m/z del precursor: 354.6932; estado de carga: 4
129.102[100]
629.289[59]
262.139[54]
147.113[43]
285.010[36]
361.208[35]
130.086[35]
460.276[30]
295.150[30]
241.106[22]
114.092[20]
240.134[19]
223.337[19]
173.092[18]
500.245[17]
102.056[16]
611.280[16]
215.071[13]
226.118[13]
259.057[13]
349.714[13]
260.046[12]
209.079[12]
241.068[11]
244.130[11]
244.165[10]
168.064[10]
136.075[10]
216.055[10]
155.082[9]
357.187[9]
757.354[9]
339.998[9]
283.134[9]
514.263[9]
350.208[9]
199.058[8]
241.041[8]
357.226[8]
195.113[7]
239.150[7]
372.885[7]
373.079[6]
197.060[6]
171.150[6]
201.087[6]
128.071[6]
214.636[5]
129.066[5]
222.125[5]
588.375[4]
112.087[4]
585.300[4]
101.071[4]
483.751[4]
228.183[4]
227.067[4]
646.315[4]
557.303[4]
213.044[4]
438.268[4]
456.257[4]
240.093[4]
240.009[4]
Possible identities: {"AERVEDQKVVDK": 0.99}
Precursor error: +1.5 ppm | Share of listed intensity explained: 47% | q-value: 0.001 | Protein match: Large ribosomal subunit protein eL6A (RPL6A, Q02326) | Position in protein: 132-143 | Observed mass: 1414.744 Da | Order not shown by the fragments: A1-E2, D6-Q7
Assignments:
129.102  y1-H2O
262.139  y2
147.113  y1
361.208  y3
130.086  y1-NH3
460.276  y4
173.092  a2
500.245  int. RVED
102.056  Imm-E
349.714  y6-H2O²⁺
244.130  y2-H2O
357.187  b3
514.263  int. ERVE
350.208  y6-NH3²⁺
201.087  b2
588.375  y5
112.087  Imm-R-NH3
585.300  b5
101.071  Imm-Q
557.303  a5
456.257  b4

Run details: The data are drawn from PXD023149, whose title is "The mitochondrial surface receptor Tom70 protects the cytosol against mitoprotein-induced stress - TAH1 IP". Sample source (organism): Saccharomyces cerevisiae. Conditions of this sample: material: cell lysate; extract: GFP-Trap immunoprecipitate. Peptides were produced with trypsin as the protease. What were the spectra measured on? Q Exactive HF. Peaks come from MaxQuant's processed lists, in which most multiply charged fragments are given as 1+.